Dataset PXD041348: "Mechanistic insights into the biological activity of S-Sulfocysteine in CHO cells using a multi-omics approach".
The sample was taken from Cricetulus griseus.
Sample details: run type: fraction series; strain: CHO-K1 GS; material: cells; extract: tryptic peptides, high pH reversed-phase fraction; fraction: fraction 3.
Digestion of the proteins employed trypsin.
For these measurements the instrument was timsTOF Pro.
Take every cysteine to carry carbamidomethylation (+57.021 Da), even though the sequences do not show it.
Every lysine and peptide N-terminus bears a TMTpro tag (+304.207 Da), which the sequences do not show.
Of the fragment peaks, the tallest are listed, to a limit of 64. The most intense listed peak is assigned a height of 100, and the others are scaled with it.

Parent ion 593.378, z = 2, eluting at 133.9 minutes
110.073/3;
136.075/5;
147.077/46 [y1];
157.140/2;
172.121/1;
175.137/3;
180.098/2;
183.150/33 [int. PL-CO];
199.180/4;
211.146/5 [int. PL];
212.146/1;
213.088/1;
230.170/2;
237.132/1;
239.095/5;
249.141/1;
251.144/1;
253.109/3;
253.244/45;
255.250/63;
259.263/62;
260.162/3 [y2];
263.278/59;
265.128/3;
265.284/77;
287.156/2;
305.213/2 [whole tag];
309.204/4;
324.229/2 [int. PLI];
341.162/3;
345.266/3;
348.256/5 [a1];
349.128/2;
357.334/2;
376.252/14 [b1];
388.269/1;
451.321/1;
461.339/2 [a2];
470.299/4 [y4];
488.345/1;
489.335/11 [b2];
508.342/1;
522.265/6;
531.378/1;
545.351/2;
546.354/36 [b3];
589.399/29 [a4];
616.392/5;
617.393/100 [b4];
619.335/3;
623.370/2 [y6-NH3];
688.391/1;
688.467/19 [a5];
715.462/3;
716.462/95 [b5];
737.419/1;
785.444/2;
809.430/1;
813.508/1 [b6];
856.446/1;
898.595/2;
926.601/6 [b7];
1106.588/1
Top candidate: AIGAVPLIQ [99%]
Modified residues: only the fixed ones | Formula: C49[13C]7H97N11[15N]2O14 | Monoisotopic mass: 1184.7453 Da | Share of listed intensity explained: 51% | Cleavages seen: 8 of 8 | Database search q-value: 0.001 | Protein match: Cathepsin D (Ctsd, G3I4W7) | Residues: 310-318 | Measured neutral mass: 1184.741 Da | Termini: one end was not made by the enzyme